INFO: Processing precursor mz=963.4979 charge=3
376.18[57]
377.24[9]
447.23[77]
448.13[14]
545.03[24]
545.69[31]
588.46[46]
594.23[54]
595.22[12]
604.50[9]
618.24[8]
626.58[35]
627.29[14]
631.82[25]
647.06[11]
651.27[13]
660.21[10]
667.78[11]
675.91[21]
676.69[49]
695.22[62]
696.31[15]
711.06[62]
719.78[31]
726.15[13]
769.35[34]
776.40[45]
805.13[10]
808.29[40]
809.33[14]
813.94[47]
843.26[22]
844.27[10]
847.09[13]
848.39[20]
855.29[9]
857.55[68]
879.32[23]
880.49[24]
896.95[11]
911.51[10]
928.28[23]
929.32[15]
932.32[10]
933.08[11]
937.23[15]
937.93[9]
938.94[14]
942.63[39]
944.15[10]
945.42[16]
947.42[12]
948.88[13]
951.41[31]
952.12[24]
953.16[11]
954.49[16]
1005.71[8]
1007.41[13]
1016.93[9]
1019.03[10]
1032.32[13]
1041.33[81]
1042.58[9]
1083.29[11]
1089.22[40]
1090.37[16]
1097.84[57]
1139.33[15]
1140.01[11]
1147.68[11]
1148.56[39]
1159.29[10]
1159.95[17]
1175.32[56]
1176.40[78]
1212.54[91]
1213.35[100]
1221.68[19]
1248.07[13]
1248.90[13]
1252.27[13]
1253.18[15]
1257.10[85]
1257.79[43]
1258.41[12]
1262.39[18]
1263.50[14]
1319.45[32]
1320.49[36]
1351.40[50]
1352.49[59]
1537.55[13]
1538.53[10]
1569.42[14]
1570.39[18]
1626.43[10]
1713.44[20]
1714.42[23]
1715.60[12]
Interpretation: (+229.16)-AC(+57.02)WSLGNAYVSMGSPAQALTFAK(+229.16) [0.99]
Elemental formula: C124[13C]8H204N30[15N]2O36S2; Monoisotopic mass: 2887.4767 Da; Mass error: -1.7 ppm; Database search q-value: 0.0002; Protein: G-protein-signaling modulator 1 (Gpsm1, Q6IR34); Protein's organism: Mus musculus; Precursor neutral mass: 2887.472 Da
Annotated peaks:
1212.54,b21-H2O++
1257.10,b22++
1041.33,b18++
447.23,y2
857.55,b14++
695.22,y4
376.18,y1
1097.84,b19++
1175.32,y9
594.23,y3
1351.40,b10
813.94,b13++
588.46,y9++
776.40,b12-H2O++
1089.22,b8
808.29,y5
769.35,y13++
1319.45,y11
719.78,b11++
631.82,y10++
1714.42,b14 M+1
879.32,y6
1713.44,b14
848.39,b14-H2O++
1221.68,b21++
1262.39,y10
1090.37,b8 M+1
696.31,y4 M+1
1263.50,y10 M+1
809.33,y5 M+1
1569.42,b12
448.13,y2 M+1
1537.55,y13
1007.41,y7
726.15,y12++
1248.07,b22-H2O++
847.09,b5
1252.27,b9
595.22,y3 M+1
647.06,b3
896.95,b15-H2O++
1538.53,y13 M+1
660.21,y11++
932.32,b16-H2O++
1626.43,b13
377.24,y1 M+1

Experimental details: Organism(s): Mus musculus. Digestion: trypsin. The peptide ions were fragmented by CID. The fragment scans are low resolution (about ±0.5 m/z).